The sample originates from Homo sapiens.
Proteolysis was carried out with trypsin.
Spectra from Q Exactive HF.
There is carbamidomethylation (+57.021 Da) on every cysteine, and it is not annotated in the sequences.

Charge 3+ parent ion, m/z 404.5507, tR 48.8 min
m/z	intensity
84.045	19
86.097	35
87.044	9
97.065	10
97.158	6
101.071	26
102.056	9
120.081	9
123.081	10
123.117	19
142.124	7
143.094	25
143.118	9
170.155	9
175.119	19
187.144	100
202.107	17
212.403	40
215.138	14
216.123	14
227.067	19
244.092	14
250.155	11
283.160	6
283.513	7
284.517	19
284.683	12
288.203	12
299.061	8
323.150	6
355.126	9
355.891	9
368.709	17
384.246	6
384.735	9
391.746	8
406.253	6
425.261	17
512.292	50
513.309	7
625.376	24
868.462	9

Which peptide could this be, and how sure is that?
TLEDQLSHLR - 0.99

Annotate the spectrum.
a2 187.144, y4 512.292, imm L/I 86.097, imm Q 101.071, y5 625.376, imm E-H2O 84.045, y1 175.119, y3 425.261, y6-NH3++ 368.709, int(DQ) 244.092, b2 215.138, y2 288.203, imm E 102.056, y7 868.462

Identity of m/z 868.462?
m/z 868.462, ion y7, the last 7 residues (DQLSHLR), charge 1+.

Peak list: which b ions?
b2.

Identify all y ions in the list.
y1, y2, y3, y4, y5 and y7.